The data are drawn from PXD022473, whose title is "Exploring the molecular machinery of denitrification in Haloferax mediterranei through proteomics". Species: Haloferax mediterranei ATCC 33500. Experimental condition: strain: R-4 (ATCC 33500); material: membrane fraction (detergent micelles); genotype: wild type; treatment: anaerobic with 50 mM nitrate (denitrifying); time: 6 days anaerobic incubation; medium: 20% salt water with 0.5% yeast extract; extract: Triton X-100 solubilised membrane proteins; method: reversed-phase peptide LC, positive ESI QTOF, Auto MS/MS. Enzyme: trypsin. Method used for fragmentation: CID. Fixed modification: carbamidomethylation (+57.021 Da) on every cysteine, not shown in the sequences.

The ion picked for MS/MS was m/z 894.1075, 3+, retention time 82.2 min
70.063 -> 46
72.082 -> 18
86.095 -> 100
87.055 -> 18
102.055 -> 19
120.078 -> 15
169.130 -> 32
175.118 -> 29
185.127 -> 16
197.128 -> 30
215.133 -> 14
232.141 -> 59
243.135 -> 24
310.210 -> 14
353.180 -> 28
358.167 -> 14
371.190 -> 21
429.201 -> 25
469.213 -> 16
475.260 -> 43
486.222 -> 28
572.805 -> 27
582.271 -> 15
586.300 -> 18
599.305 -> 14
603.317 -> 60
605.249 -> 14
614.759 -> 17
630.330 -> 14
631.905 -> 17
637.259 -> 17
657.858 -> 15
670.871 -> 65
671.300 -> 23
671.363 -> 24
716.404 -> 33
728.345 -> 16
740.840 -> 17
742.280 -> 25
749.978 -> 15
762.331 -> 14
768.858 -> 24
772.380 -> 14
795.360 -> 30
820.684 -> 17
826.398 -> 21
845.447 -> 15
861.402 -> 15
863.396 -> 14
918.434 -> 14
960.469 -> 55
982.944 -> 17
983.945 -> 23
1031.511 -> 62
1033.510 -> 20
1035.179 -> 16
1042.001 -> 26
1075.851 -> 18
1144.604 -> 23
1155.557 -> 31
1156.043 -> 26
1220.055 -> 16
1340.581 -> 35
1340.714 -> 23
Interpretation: ELQDICSEHDIPVIADEIQSGVGR (99%)
Intensity explained: 64%
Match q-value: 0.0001
Source protein: 4-aminobutyrate aminotransferase (gabT, I3R6J3)
Location: 247-270
Organism: Haloferax mediterranei
Observed mass: 2679.301 Da
Interpreted peaks:
86.10 → imm. L/I
670.87 → y13^2
1031.51 → y10
603.32 → y6
232.14 → y2
960.47 → y9
70.06 → imm. P
475.26 → y5
1340.58 → b11
716.40 → y7
1155.56 → y21^2
197.13 → internal PV
175.12 → y1
353.18 → b3-18
486.22 → b4
572.81 → y11^2
429.20 → internal IADE
243.14 → b2
768.86 → b13^2
1144.60 → y11
1340.71 → y13
371.19 → b3
102.06 → a1
72.08 → imm. V
586.30 → y6-17
982.94 → b17^2
185.13 → internal IA
845.45 → y8
582.27 → b5-17
605.25 → b10-18^2
599.31 → b5
918.43 → b16^2
310.21 → internal IPV